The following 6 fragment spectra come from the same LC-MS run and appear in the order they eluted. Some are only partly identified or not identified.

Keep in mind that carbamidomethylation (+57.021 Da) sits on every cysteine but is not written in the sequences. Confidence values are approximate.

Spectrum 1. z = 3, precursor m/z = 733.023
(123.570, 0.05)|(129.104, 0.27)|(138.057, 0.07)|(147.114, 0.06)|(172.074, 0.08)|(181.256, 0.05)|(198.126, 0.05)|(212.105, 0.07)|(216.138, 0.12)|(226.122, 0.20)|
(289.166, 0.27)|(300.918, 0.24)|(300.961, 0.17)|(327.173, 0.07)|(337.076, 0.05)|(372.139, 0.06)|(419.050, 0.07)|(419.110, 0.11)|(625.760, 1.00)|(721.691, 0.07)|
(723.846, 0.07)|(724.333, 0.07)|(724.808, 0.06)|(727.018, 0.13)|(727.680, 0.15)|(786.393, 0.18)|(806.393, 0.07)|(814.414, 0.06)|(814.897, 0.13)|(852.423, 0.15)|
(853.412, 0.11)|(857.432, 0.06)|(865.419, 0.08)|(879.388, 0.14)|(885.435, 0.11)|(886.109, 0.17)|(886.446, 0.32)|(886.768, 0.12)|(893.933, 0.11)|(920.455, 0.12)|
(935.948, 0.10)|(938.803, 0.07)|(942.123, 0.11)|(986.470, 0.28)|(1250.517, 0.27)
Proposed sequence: no confident match

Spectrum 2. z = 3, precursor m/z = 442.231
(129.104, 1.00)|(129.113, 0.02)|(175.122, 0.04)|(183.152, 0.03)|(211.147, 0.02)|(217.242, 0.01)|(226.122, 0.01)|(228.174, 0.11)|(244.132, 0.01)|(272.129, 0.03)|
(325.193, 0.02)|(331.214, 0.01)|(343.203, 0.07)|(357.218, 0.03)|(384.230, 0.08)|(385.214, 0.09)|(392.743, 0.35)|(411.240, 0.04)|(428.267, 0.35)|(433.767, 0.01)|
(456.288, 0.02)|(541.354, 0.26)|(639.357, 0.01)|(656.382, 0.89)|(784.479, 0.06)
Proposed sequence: unassigned

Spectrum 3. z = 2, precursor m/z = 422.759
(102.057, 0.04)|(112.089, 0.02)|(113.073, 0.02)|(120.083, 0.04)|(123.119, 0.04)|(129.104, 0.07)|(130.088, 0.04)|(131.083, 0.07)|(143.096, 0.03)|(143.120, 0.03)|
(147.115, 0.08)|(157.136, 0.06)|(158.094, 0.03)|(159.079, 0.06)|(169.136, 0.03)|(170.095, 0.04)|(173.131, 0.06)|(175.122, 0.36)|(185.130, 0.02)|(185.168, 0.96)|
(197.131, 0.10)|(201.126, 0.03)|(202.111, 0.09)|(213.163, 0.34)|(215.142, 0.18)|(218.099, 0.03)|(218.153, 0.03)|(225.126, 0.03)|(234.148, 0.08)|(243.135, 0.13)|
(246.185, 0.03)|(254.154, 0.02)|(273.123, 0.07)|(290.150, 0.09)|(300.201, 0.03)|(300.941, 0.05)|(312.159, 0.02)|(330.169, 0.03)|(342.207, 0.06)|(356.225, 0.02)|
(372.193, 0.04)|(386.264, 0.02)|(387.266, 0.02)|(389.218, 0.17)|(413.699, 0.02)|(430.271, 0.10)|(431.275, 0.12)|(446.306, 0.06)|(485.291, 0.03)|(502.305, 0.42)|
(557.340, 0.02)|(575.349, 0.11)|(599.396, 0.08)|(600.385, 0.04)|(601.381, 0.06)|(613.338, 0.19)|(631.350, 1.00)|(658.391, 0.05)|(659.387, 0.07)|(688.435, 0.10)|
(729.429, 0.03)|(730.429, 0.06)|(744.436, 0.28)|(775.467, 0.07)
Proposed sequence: not identified

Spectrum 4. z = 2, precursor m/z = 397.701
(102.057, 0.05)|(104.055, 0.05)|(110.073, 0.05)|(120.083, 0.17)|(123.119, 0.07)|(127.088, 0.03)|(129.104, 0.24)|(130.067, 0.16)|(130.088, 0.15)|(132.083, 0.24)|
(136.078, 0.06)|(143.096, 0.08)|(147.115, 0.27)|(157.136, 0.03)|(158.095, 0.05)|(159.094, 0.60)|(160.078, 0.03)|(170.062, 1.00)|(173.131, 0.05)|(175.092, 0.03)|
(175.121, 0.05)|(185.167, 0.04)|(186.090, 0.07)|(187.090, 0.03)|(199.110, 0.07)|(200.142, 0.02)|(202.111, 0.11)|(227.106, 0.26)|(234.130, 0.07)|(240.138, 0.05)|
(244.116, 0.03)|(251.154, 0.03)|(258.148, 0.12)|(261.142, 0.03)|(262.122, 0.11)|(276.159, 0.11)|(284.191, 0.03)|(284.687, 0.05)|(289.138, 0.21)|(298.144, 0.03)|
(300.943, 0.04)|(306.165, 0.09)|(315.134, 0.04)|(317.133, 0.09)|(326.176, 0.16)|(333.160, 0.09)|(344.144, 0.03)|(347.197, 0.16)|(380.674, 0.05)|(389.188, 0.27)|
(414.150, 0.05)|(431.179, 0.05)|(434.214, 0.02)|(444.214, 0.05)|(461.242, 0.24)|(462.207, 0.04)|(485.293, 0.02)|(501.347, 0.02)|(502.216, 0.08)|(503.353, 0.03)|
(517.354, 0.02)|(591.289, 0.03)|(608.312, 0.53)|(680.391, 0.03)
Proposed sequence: none found

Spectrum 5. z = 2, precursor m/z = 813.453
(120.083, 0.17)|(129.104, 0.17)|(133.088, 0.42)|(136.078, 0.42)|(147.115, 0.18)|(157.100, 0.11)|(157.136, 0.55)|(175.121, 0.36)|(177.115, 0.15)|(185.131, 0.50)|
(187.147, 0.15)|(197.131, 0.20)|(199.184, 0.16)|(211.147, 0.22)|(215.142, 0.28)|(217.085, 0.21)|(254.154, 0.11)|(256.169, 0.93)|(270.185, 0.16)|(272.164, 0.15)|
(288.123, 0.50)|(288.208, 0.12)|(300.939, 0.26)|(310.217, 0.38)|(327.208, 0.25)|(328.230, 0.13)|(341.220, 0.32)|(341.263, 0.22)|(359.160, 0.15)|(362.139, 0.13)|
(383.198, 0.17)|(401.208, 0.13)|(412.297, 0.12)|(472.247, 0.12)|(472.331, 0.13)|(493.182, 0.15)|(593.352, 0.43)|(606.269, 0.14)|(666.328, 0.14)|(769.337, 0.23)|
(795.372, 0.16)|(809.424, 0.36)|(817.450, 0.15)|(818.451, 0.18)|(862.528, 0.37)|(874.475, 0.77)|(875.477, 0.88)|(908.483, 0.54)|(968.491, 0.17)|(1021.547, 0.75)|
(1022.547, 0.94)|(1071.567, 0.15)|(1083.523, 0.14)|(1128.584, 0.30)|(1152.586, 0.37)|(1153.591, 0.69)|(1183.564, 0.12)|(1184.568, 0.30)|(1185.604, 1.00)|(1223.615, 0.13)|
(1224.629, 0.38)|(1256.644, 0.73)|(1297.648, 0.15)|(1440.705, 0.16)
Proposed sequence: unknown

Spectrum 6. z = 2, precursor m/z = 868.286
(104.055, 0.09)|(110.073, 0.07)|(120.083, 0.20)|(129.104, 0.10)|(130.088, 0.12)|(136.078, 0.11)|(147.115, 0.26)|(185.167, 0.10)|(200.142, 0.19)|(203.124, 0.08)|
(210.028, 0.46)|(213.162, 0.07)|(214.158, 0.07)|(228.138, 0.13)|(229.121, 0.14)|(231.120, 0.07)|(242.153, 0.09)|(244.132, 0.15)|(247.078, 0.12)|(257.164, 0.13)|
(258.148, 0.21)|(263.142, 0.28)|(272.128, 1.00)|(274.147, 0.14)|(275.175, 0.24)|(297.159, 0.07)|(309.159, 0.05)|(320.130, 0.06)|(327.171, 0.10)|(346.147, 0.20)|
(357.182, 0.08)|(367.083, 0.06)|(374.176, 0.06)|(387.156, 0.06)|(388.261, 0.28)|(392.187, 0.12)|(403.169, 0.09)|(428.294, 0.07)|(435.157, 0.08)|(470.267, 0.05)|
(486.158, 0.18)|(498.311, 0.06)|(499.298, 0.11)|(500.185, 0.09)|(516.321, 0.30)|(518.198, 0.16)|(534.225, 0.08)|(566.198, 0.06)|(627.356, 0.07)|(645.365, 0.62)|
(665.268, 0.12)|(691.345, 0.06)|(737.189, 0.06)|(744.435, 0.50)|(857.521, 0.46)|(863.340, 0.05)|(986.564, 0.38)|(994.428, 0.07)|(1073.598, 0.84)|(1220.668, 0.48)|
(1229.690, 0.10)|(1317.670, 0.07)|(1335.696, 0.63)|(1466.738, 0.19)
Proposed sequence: no confident match

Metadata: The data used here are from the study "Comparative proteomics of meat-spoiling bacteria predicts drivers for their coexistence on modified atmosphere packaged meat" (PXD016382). Recorded for this sample: material: bacterial cells; medium: meat simulation medium; time: exponential growth phase. The sample was digested using trypsin. Instrument: Q Exactive HF-X (fragmentation by HCD).